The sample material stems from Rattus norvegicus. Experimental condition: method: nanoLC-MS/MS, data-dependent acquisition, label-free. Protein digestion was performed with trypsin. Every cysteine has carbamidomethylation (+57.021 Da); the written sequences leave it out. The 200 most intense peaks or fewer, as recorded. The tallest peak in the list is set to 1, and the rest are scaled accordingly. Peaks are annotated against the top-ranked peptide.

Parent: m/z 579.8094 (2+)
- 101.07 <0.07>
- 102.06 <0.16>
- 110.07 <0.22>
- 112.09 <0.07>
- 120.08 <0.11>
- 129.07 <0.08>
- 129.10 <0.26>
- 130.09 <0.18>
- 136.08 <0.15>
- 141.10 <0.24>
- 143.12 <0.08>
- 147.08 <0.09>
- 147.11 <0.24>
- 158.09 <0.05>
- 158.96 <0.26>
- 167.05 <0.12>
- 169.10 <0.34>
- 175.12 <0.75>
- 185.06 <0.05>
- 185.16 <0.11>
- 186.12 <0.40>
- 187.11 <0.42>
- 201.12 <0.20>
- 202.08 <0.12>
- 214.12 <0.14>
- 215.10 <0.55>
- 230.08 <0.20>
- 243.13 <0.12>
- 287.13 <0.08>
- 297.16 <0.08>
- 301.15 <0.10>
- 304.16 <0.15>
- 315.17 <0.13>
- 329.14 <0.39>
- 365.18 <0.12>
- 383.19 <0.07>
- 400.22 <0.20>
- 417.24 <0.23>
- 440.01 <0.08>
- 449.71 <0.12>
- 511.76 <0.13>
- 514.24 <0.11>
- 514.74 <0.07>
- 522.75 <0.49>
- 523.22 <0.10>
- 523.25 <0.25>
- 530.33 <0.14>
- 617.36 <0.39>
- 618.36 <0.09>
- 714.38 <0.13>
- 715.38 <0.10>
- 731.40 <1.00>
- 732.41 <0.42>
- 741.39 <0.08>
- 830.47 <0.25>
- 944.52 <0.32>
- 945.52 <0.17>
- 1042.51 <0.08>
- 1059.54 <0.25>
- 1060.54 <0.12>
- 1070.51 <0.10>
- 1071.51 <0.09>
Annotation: y1 at 175.12 | y2 at 304.16 | y3 at 417.24 | y4 at 530.33 | y5 at 617.36 | y6 at 731.40 | y7 at 830.47 | y8 at 944.52 | y9 at 1059.54 | b2 at 215.10 | b3 at 329.14 | y1-NH3 at 158.09 | y2-NH3 at 287.13 | y3-NH3 at 400.22 | y6-NH3 at 714.38 | y9-NH3 at 1042.51 | a2 at 187.11 | a3 at 301.15 | NV-CO internal at 186.12 | SI internal at 201.12 | NS internal at 202.08 | NV internal at 214.12 | DN internal at 230.08 | IE internal at 243.13 | NSI-H2O internal at 297.16 | NSI internal at 315.17 | imm E at 102.06 | imm R-NH3 at 112.09 | y5 iso1 at 618.36 | y6 iso1 at 732.41 | y8 iso1 at 945.52 | y9 iso1 at 1060.54
Hits: {"VDNVNSIIER": 0.99}
Mods: none
Elemental formula: C48H83N15O18
Calculated monoisotopic mass: 1157.6041 Da
Error: +0.2 ppm
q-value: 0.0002
Measured neutral mass: 1157.604 Da
Stretches of unproven order: none